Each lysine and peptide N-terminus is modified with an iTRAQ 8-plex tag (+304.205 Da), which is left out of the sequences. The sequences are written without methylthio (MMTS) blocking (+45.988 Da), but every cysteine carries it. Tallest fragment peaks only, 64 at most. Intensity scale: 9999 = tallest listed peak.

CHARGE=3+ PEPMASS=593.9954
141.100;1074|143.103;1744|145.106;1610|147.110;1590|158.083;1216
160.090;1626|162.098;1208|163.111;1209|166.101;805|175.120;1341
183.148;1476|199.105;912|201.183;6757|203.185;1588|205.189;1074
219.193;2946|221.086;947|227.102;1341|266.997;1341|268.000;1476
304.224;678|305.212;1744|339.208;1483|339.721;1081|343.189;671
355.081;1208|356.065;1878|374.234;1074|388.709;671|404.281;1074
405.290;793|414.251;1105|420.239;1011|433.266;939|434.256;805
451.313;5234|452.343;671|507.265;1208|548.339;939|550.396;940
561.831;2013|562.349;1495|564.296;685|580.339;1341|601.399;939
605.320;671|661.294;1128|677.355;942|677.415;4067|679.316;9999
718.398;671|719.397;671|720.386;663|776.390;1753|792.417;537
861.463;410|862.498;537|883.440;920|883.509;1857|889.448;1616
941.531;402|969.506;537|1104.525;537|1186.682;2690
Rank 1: SDGDPIVDPEK [probable, 90%]
Modified residues: only the fixed ones
Elemental formula: C63[13C]14H126N18[15N]2O27
Theoretical neutral mass: 1778.9512 Da
Precursor mass error: +7.4 ppm
Source protein: SWI/SNF complex subunit SMARCC2 (SMARCC2, Q8TAQ2)
Annotation:
451.31 → y1
677.42 → y3
339.21 → y3²⁺
507.27 → b2
564.30 → b3
679.32 → b4
889.45 → b6
562.35 → y2-H2O
661.29 → b4-H2O
305.21 → cleaved tag

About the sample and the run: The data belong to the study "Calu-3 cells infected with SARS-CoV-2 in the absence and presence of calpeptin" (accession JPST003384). The specimen is from Homo sapiens. Sample conditions: strain: Calu-3; material: cells. Digestion of the proteins employed trypsin. Mass spectrometer used: TripleTOF 5600.